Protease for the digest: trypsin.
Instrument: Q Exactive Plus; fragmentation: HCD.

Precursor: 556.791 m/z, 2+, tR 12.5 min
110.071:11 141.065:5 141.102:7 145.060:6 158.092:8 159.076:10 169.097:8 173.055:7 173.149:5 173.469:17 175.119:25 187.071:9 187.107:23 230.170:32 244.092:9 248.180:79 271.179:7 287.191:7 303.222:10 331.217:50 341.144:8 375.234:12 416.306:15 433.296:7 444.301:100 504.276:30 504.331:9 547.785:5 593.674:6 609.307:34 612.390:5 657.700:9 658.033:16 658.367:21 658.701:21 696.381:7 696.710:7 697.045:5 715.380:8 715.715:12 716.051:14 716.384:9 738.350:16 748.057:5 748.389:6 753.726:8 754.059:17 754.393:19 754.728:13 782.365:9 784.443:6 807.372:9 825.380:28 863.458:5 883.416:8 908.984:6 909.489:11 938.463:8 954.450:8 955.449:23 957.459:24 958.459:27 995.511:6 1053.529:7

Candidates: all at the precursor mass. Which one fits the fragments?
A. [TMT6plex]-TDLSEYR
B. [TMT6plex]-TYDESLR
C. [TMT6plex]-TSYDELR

Best fit: B

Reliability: 0.95
Interpreted peaks: 331.22 b1+, 609.31 b3+, 230.17 tag ion, 504.28 y4+, 825.38 b5+, 175.12 y1+, 738.35 b4+, 375.23 y3+, 303.22 a1+, 782.37 y6+, 807.37 b5-H2O+, 158.09 y1-NH3+, 938.46 b6+, 271.18 y2-NH3+, 547.79 prec-H2O++